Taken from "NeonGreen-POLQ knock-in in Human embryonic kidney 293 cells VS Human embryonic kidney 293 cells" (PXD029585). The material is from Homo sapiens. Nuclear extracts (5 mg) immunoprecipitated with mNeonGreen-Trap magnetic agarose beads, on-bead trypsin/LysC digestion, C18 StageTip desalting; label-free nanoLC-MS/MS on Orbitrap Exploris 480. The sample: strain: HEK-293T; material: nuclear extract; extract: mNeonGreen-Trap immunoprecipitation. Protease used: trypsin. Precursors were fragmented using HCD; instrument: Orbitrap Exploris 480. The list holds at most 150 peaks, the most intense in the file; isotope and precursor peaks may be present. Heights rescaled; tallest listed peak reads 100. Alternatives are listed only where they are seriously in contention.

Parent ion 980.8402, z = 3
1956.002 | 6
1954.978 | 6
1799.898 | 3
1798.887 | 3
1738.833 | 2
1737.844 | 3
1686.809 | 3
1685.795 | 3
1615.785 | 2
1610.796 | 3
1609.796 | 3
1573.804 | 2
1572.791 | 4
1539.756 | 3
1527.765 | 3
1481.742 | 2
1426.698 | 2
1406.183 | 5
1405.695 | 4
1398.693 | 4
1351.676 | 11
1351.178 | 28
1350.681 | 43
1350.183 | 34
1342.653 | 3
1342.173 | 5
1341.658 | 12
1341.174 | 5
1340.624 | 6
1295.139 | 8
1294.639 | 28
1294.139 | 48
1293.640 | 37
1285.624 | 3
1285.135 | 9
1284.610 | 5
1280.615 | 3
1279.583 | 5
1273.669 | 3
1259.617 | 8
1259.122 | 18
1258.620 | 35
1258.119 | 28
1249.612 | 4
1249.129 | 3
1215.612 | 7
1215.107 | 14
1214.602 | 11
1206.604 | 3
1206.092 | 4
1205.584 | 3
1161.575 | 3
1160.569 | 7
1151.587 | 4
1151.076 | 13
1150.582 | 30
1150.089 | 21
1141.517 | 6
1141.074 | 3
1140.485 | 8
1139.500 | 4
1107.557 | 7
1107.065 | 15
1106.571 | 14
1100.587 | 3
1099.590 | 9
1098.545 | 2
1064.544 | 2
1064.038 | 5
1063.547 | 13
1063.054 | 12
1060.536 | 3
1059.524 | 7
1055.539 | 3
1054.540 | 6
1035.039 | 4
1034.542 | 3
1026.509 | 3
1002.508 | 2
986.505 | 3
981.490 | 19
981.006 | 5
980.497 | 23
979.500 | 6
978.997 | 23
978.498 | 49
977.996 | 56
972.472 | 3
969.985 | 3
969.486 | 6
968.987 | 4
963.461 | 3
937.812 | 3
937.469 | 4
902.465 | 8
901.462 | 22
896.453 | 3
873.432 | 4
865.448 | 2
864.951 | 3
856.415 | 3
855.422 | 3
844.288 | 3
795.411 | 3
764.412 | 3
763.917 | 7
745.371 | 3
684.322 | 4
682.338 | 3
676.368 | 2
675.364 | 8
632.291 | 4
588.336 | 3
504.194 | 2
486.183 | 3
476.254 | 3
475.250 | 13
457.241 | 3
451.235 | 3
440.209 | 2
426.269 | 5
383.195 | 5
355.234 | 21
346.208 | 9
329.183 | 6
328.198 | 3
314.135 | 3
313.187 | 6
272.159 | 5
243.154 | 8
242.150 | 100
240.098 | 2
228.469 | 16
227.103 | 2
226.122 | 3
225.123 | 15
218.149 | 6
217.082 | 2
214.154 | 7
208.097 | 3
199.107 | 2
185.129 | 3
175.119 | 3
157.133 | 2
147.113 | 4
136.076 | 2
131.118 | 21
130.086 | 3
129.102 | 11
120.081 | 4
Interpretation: IQIASESSGIPERPCVLTGTPESIEQAK
Probability correct: 0.99
Chemical formula: C125H210N34O45S
Calculated monoisotopic mass: 2939.4910 Da
Bonds covered: 22 of 27
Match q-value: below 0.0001
Source protein: Far upstream element-binding protein 3 (FUBP3, Q96I24)
Taxon: Homo sapiens
Precursor neutral mass: 2939.499 Da
Identified fragments:
- y1-H2O, 129.102
- y1-NH3, 130.086
- y1, 147.113
- internal-IA-CO, 157.133
- internal-IA, 185.129
- internal-TP, 199.107
- a2, 214.154
- internal-SE, 217.082
- y2, 218.149
- b2-NH3, 225.123
- internal-PE, 227.103
- b2, 242.150
- b2 iso1, 243.154
- internal-IAS, 272.159
- internal-QIA, 313.187
- internal-PES, 314.135
- y3-H2O, 328.198
- y3-NH3, 329.183
- y3, 346.208
- b3, 355.234
- b4, 426.269
- y8(2+), 451.235
- y4-H2O, 457.241
- y4, 475.250
- y4 iso1, 476.254
- y5, 588.336
- y6, 675.364
- y6 iso1, 676.368
- internal-PERPCV, 682.338
- internal-PESIEQ, 684.322
- b9-H2O, 855.422
- y16(2+), 864.951
- y16(2+) iso1, 865.448
- b9, 873.432
- y8, 901.462
- y8 iso1, 902.465
- y18-H2O(2+), 968.987
- y18-H2O(2+) iso1, 969.486
- y18-H2O(2+) iso2, 969.985
- y18(2+), 977.996
- y18(2+) iso1, 978.498
- y18(2+) iso2, 978.997
- y18(2+) iso3, 979.500
- b10, 986.505
- y9, 1002.508
- y19(2+), 1034.542
- y19(2+) iso1, 1035.039
- y20-NH3(2+), 1054.540
- y10, 1059.524
- y10 iso1, 1060.536
- y20(2+), 1063.054
- y20(2+) iso1, 1063.547
- y21(2+), 1106.571
- y21(2+) iso1, 1107.065
- y22-H2O(2+), 1141.074
- y22(2+), 1150.089
- y22(2+) iso1, 1150.582
- y22(2+) iso2, 1151.076
- y22(2+) iso3, 1151.587
- y11, 1160.569
- y11 iso1, 1161.575
- y23(2+), 1214.602
- y23(2+) iso1, 1215.107
- y23(2+) iso2, 1215.612
- y24-NH3(2+), 1249.612
- y24(2+), 1258.119
- y24(2+) iso1, 1258.620
- y24(2+) iso2, 1259.122
- y24(2+) iso3, 1259.617
- y12, 1273.669
- y25-NH3(2+), 1285.135
- y25(2+), 1293.640
- y25(2+) iso1, 1294.139
- y25(2+) iso2, 1294.639
- y25(2+) iso3, 1295.139
- y26-H2O(2+), 1341.174
- y26-NH3(2+), 1341.658
- y26(2+), 1350.183
- y26(2+) iso1, 1350.681
- y26(2+) iso2, 1351.178
- y26(2+) iso3, 1351.676
- y27-NH3(2+), 1405.695
- y15, 1572.791
- y15 iso1, 1573.804
- y18, 1954.978